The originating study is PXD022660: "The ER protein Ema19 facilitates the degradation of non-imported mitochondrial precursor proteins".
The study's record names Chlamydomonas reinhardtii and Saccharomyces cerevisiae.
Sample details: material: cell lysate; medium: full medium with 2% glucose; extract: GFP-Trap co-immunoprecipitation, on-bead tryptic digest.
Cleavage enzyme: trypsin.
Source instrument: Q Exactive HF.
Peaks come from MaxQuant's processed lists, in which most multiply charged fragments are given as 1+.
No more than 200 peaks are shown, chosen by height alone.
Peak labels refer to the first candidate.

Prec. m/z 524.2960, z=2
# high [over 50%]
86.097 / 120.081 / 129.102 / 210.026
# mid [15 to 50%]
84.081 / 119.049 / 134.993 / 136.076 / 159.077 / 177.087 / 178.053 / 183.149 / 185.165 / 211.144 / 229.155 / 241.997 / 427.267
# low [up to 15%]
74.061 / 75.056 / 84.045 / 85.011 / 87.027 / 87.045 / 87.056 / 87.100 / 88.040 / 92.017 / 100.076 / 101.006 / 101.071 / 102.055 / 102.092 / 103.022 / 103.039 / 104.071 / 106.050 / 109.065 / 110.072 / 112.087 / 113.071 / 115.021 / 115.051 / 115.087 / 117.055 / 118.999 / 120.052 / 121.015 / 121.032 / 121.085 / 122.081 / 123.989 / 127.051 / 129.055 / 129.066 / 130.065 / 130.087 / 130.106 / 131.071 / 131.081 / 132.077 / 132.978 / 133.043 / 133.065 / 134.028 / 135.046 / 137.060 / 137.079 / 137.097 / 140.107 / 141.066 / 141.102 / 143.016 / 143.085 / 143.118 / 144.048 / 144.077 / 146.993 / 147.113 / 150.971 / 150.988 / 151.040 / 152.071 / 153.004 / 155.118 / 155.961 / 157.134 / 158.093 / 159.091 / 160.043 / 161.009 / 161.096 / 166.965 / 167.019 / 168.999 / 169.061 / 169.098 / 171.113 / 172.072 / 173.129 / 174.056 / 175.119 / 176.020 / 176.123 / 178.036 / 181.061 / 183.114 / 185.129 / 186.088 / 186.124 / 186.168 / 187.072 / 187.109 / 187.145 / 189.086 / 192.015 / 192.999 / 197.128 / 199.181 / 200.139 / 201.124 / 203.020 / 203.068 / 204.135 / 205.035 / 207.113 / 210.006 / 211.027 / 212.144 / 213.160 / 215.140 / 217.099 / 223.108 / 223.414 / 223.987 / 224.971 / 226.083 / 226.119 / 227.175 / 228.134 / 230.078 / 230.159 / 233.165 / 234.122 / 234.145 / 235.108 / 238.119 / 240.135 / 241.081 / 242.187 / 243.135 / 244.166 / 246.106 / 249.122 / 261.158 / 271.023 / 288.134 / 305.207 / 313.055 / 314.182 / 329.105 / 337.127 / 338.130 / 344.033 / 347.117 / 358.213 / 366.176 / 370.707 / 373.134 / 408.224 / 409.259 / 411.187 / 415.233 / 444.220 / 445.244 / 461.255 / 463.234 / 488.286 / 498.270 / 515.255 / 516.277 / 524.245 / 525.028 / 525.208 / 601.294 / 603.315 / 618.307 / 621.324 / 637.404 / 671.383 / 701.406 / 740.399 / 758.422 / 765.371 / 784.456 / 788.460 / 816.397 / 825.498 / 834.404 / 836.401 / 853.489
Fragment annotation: 106.050 (y1 +S), 177.087 (y2 +A), 411.187 (y4 +FS), 621.324 (y6 +PI), 186.088 (b2 +GQ), 314.182 (b3 +K), 427.267 (b4 +I), 637.404 (b6 +PI), 88.040 (y1-H2O), 159.077 (y2-H2O), 246.106 (y3-H2O), 603.315 (y6-H2O), 169.061 (b2-NH3), 409.259 (b4-H2O), 853.489 (b8-H2O), 158.093 (a2), 358.213 (PIF internal), 445.244 (PIFS internal), 84.045 (immonium Q-NH3), 84.081 (immonium K-NH3), 86.097 (immonium L/I), 101.071 (immonium Q), 120.081 (immonium F), 121.085 (immonium F iso1)
Sequence: GQKIPIFSAS (99%)
Modifications: none | Chemical formula: C48H78N12O14 | Theoretical neutral mass: 1046.5760 Da | Matched intensity: 29% | Backbone bonds with an ion: 6 of 9 | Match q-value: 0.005 | Measured neutral mass: 1046.577 Da